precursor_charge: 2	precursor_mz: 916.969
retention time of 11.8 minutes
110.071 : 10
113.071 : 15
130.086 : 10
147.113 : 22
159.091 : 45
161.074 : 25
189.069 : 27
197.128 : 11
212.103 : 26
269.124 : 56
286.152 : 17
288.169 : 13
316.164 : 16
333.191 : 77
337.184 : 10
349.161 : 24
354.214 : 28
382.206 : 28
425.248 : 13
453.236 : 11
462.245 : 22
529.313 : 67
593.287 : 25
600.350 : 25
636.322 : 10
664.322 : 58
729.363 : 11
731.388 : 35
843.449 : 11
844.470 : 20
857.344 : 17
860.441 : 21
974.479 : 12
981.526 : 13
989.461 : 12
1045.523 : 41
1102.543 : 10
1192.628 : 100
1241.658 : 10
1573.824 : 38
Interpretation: GMAPNGLPNHIMAPVWK
Conf.: confident
Other candidates: -
Modifications: none | Explained intensity: 79% | Backbone bonds with an ion: 10 of 16 | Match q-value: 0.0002 | Order not fixed by the main ion series: G1-M2, P4-L7, P8-N9, P14-V15
Marked peaks: 1192.63 (y10), 333.19 (y2), 529.31 (y4), 664.32 (internal PNHIMA), 269.12 (internal PNG), 159.09 (immonium W), 1573.82 (y14), 731.39 (y6), 382.21 (internal PNGL), 189.07 (b2), 212.10 (internal PN), 600.35 (y5), 593.29 (internal PNHIM), 161.07 (a2), 349.16 (internal PNH), 462.25 (internal LPNH), 147.11 (y1), 844.47 (y7), 286.15 (internal VW), 316.16 (y2-NH3), 981.53 (y8), 989.46 (b10), 197.13 (internal PV), 110.07 (immonium H), 130.09 (y1-NH3), 1102.54 (b11)

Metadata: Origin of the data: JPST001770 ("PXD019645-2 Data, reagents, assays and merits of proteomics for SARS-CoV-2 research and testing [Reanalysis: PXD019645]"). Digestion protease: trypsin. Acquisition was done on Orbitrap Fusion Lumos.